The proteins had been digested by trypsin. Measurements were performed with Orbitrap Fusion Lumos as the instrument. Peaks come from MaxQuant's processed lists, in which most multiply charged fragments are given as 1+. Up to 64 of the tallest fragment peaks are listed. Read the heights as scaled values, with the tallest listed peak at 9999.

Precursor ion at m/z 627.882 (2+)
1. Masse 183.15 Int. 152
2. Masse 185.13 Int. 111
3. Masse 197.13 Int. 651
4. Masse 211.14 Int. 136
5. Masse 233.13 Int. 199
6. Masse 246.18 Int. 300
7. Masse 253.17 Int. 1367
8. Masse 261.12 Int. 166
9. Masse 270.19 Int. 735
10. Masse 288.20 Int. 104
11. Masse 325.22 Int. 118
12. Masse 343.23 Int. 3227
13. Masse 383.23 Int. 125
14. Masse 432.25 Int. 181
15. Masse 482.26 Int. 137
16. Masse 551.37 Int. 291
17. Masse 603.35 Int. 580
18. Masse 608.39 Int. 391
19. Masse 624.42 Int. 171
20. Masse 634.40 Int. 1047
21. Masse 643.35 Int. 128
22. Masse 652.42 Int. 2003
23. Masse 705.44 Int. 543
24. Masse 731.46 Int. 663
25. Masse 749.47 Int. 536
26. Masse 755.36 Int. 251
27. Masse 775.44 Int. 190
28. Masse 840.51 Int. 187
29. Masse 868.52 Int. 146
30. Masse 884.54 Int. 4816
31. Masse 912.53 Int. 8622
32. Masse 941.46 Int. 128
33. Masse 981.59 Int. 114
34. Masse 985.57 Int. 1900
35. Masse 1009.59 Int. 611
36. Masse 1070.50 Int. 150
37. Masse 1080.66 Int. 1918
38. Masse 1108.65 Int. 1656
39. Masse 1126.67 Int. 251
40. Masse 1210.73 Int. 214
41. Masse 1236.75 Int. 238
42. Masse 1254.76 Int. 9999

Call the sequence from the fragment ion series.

Precursor: m/z 627.882; charge: 2+; neutral mass: 1253.749 Da.

y series read C-terminus first; origin at water plus a proton (19.018):
y2 246.18: +227.16 = perhaps K + V (order unknown)
y3 343.23: +97.05 = P
y5 603.35: +260.12 = perhaps L/I + M(+15.99), or P + Y (order unknown)
y7 775.44: +172.09 = perhaps A + T (order unknown)
y9 985.57: +210.13 = perhaps L/I + P (order unknown)
Interval from the last y ion to the full peptide (MH+): 269.19 = perhaps L/I + R (order unknown)

b ions: N-terminus first, starting mass one proton (1.007):
b2 270.19: +269.18 = perhaps L/I + R (order unknown)
b? 551.37: +281.18 = an unresolved gap
b? 652.42: +101.05 = T
b? 749.47: +97.05 = P
b? 912.53: +163.06 = Y
b? 1009.59: +97.06 = P
b? 1108.65: +99.06 = V
End of the b ladder to MH+ - H2O: 128.10 = K

The complement of y 775.44 lies 71.05 from b 551.37: A

So far the sequence reads (269.18 Da)(210.13 Da)ATPYPVK, with masses in place of the unread parts.

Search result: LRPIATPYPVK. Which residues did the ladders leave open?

The gap of 269.18 is LR, calculated 269.185.
The gap of 210.13 is PI, calculated 210.137.
Calculated mass 1253.750 Da; observed 1253.749 Da.

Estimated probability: 0.99
Interpreted peaks: 183.15 internal PI-CO; 185.13 internal IA; 197.13 internal PV; 211.14 internal PI; 233.13 internal PY-CO; 246.18 y(2); 253.17 b(2)-NH3; 261.12 internal PY; 270.19 b(2); 325.22 y(3)-H2O; 343.23 y(3); 383.23 internal PIAT; 551.37 b(5); 603.35 y(5); 624.42 a(6); 634.40 b(6)-H2O; 643.35 internal PIATPY; 652.42 b(6); 731.46 b(7)-H2O; 749.47 b(7); 775.44 y(7); 884.54 a(8); 912.53 b(8); 981.59 a(9); 985.57 y(9); 1009.59 b(9); 1080.66 a(10); 1108.65 b(10); 1254.76 precursor